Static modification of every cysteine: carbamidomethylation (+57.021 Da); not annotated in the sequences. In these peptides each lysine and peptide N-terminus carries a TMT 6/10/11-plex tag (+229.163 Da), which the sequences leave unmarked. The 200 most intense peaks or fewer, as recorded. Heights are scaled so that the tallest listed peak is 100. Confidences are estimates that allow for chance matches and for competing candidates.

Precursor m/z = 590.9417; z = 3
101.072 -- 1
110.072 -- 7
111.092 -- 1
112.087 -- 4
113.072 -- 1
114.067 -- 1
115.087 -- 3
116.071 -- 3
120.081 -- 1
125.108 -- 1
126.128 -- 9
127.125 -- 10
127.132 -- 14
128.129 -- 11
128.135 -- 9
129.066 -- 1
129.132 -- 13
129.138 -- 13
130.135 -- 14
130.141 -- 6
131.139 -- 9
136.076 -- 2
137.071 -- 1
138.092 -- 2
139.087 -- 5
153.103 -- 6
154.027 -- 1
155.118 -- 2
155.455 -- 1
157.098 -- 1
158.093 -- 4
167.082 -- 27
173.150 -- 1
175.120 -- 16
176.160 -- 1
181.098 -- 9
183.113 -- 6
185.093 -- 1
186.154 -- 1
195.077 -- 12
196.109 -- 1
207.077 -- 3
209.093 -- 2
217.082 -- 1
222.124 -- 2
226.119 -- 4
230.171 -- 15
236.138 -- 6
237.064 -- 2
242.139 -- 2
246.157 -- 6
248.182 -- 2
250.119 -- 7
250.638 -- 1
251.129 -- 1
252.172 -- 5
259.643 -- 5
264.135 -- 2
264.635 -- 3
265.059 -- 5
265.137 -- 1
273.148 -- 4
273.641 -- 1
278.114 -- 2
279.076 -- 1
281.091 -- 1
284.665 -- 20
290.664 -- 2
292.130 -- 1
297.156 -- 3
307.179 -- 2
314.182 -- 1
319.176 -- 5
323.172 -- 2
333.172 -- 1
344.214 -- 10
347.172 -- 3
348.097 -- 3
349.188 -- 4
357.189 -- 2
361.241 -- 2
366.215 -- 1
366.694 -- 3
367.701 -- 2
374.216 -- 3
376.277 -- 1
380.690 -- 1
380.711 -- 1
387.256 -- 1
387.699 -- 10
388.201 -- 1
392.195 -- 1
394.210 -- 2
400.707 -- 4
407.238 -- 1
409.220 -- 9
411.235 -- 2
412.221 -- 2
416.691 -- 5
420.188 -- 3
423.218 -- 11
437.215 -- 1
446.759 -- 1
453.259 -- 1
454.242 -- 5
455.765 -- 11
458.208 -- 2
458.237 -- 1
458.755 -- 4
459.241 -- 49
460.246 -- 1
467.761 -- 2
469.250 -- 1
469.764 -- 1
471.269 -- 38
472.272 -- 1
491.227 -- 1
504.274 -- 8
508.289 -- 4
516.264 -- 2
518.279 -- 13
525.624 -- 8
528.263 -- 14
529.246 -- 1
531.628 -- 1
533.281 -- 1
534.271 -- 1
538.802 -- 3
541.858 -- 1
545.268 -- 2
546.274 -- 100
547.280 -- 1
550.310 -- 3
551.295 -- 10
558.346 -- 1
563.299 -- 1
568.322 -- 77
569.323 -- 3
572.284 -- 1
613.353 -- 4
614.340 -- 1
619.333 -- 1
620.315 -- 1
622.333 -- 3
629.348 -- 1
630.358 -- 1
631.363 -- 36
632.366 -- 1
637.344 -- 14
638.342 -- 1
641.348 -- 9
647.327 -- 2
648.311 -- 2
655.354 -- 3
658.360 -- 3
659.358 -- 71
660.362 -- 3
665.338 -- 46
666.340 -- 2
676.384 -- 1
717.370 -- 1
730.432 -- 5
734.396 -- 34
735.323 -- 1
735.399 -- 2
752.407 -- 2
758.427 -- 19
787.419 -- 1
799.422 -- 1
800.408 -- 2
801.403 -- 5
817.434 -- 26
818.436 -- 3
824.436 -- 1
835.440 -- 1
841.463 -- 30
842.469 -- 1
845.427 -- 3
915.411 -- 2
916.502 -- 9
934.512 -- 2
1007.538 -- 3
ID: NDSIVT[+79.9663]PS[+79.9663]PPQAR 99%
Monoisotopic mass: 1769.7953 Da; Bonds covered: 12 of 12; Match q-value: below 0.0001; From protein: Mitochondrial fission factor (Mff, Q6PCP5); Residues: 144-156; Taxon: Mus musculus
Peak identities:
imm Q 101.072
imm R-NH3 112.087
reporter 126.128
reporter 127.125
reporter 127.132
reporter 128.129
reporter 128.135
reporter 129.132
reporter 129.138
reporter 130.135
reporter 130.141
reporter 131.139
y1-NH3 158.093
y1 175.120
internal PQ 226.119
tag ion 230.171
y4^2+ 236.138
internal PS[+79.9663]-CO 237.064
y2 246.157
internal PS[+79.9663] 265.059
internal T[+79.9663]P 279.076
internal VT[+79.9663] 281.091
y5^2+ 284.665
internal PQA 297.156
y6-H3PO4^2+ 319.176
internal PPQ 323.172
b1 344.214
y3-NH3 357.189
y3 374.216
internal PPQA 394.210
y7^2+ 416.691
y4-H2O 453.259
y4-NH3 454.242
y8-H3PO4^2+ 458.208
b2 459.241
b2 isotope 460.246
y4 471.269
y4 isotope 472.272
internal IVT[+79.9663]P 491.227
a3 518.279
b3-H2O 528.263
b3-NH3 529.246
b3 546.274
b3 isotope 547.280
y5-NH3 551.295
y5 568.322
y5 isotope 569.323
a4 631.363
a4 isotope 632.366
y6-H3PO4 637.344
y6-H3PO4 isotope 638.342
b4-H2O 641.348
b4 659.358
b4 isotope 660.362
a5 730.432
y7-H3PO4 734.396
y6 735.323
y7-H3PO4 isotope 735.399
b5 758.427
b6-H3PO4 841.463
b6-H3PO4 isotope 842.469
y8-H3PO4 915.411

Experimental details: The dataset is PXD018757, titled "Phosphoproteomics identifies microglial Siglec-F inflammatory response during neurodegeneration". The analysed material came from Mus musculus. Proteins were digested with trypsin. MS/MS fragmentation: HCD.